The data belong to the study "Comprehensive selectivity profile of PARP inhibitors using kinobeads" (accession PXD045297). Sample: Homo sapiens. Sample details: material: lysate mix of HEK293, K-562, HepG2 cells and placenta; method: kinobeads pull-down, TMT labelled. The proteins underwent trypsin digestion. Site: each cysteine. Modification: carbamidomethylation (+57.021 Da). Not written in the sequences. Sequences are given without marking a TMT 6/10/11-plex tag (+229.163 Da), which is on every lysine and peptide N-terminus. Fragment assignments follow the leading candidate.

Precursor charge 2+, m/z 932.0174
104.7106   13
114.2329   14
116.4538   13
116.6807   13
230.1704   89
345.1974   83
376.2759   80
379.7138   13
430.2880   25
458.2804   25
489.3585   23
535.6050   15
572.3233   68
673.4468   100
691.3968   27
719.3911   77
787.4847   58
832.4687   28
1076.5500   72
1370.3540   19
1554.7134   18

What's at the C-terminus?
Lysine (K)

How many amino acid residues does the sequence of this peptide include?
Residues: 12.

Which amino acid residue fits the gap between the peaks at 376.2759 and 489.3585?
The peaks are 113.0826 apart, matching leucine or isoleucine (L/I) with residue mass 113.0841.

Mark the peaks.
673.45 [y4] | 230.17 [whole tag] | 345.20 [b1] | 376.28 [y1] | 719.39 [b4] | 1076.55 [b7] | 572.32 [b3] | 787.48 [y5] | 832.47 [b5] | 691.40 [a4] | 458.28 [b2] | 430.29 [a2] | 489.36 [y2]

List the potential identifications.
1. DLNFLEDNPSLK	0.99

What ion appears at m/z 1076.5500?
That's b7 at m/z 1076.5500, in other words the first 7 residues (DLNFLED), charge 1+.

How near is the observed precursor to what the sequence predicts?
By calculation the m/z is 932.0168, which means an error of +0.6 ppm.

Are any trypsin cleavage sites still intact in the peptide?
Zero.

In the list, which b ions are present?
b1, b2, b3, b4, b5 and b7.